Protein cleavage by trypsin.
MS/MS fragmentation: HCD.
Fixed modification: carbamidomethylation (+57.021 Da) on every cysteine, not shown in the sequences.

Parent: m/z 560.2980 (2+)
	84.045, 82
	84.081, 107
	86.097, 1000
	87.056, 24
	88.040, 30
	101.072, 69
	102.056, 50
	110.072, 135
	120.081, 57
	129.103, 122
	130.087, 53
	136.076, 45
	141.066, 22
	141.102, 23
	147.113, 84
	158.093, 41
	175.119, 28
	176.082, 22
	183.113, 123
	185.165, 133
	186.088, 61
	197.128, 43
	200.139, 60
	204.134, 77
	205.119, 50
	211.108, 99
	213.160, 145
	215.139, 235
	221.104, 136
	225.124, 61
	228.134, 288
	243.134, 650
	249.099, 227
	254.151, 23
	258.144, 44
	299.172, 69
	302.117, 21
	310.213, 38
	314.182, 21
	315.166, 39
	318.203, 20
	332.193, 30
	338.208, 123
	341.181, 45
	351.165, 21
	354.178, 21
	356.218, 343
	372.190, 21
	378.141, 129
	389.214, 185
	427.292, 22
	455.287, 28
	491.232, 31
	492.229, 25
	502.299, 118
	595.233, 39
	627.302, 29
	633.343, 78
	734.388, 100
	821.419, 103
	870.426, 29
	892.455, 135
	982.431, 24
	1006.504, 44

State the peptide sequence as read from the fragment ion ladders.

The neutral mass calculated from the precursor m/z 560.2980 and charge 2+ is 1118.581 Da.

y ions in order from the C-terminus, measured from water plus a proton (19.018):
y1 147.113: +128.095 = K
y2 204.134: +57.021 = G
y3 332.193: +128.059 = Q
y4 389.214: +57.021 = G
y5 502.299: +113.085 = L/I
y6 633.343: +131.044 = M
y7 734.388: +101.045 = T
y8 821.419: +87.031 = S
y9 892.455: +71.036 = A
y10 1006.504: +114.049 = N
Going from the last y ion to the whole peptide (MH+): 113.08 = L/I

b fragments, read from the N-terminus, starting with one proton (1.007):
b2 228.134: +227.127 = a gap that fits A + R, or L/I + N, or Q + V (order open)
b3 299.172: +71.038 = A

Matched peptide: LNASTMLGQGK. Calculated mass: 1118.575 Da. Telling L from I takes more than these masses.

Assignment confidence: 99%
Interpreted peaks:
y(1)	147.113
y(2)	204.134
y(3)	332.193
y(4)	389.214
y(5)	502.299
y(6)	633.343
y(7)	734.388
y(8)	821.419
y(9)	892.455
y(10)	1006.504
b(2)	228.134
b(3)	299.172
y(1)-H2O	129.103
y(1)-NH3	130.087
y(3)-H2O	314.182
y(3)-NH3	315.166
y(4)-NH3	372.190
b(2)-NH3	211.108
a(2)	200.139
internal NA-CO	158.093
internal NA	186.088
imm. Q-NH3	84.045
imm. K-NH3	84.081
imm. L/I	86.097
imm. N	87.056
imm. Q	101.072